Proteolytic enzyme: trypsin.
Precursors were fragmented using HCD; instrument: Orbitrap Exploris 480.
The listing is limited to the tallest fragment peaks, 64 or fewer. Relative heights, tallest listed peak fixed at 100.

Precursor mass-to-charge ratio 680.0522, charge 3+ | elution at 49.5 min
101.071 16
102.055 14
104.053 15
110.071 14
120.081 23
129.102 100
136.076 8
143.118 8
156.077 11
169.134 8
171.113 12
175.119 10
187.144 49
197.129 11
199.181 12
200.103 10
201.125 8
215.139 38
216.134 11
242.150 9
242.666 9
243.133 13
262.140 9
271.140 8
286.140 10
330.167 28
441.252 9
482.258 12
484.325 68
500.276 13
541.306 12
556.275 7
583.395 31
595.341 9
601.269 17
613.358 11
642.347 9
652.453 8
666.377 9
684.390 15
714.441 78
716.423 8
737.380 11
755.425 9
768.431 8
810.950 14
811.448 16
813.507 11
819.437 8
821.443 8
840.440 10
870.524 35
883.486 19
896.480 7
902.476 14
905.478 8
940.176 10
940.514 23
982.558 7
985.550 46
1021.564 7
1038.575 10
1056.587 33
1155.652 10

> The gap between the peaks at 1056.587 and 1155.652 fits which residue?
Taking the difference yields 99.065, in agreement with valine (V), residue mass 99.068.

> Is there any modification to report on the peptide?
None to report.

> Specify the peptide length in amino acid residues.
It has 20 residues.

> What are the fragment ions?
101.071: imm. Q, 104.053: imm. M, 143.118: int(IG-CO), 171.113: int(IG), 175.119: y1, 187.144: a2, 197.129: b2-H2O, 200.103: int(AQ), 215.139: b2, 242.150: int(GIA), 242.666: y4++, 271.140: int(AAQ), 286.140: int(DIG), 330.167: b3, 482.258: b5-H2O, 484.325: y4, 500.276: b5, 583.395: y5, 595.341: b6-H2O, 613.358: b6, 666.377: b7-H2O, 684.390: b7, 714.441: y6, 755.425: b8, 813.507: y7, 870.524: y8, 883.486: b9, 982.558: b10, 985.550: y9, 1038.575: y10-H2O, 1056.587: y10, 1155.652: y11

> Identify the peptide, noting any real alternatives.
{"TIDIGIAAQVADGVMVPVLR": 0.99}